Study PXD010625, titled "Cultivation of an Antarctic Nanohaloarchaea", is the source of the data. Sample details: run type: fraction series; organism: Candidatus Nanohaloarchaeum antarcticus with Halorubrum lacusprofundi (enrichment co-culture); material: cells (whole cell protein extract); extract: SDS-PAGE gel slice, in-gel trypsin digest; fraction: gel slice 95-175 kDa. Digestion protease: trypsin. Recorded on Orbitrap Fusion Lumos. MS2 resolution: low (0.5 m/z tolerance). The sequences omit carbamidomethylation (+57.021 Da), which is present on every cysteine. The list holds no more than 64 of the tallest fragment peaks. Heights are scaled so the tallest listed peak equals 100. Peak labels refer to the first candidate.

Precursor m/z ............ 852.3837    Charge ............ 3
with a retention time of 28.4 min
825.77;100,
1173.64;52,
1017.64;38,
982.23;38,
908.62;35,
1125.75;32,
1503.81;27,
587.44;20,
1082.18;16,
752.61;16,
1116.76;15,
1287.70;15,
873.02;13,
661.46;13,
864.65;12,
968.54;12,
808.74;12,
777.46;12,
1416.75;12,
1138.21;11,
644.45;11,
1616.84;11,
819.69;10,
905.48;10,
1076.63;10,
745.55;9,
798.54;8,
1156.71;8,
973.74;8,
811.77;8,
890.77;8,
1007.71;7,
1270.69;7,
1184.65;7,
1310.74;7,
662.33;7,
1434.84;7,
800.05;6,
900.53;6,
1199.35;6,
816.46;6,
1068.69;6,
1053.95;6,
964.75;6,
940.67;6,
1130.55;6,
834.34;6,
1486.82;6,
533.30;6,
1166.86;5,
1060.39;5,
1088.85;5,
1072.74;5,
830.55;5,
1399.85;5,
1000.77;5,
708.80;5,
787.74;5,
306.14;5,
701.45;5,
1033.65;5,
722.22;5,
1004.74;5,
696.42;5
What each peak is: 306.14 -> b3, 533.30 -> y5, 587.44 -> y11²⁺, 644.45 -> y12²⁺ or y6-H2O, 708.80 -> y13²⁺, 752.61 -> y14²⁺, 777.46 -> y7, 808.74 -> y15²⁺, 825.77 -> b16²⁺, 873.02 -> y16²⁺, 905.48 -> y8, 908.62 -> y17²⁺, 982.23 -> y18²⁺, 1017.64 -> y19²⁺, 1076.63 -> y10, 1082.18 -> y20²⁺, 1116.76 -> y21-H2O²⁺, 1125.75 -> y21²⁺, 1156.71 -> y11-NH3, 1173.64 -> y11, 1199.35 -> y22²⁺, 1270.69 -> y12-NH3, 1287.70 -> y12, 1416.75 -> y13, 1486.82 -> y14-NH3, 1503.81 -> y14, 1616.84 -> y15
Shortlist:
#1 SAM(ox)SEAFAQLSENPGNKDEAESAR: 99%
PTMs: oxidation on M3 | Molecular formula: C103H163N31O43S | Calculated monoisotopic mass: 2554.1242 Da | Mass error: +2.0 ppm | Order not fixed by the main ion series: S1-A2, G15-N16, D18-E19, A20-R24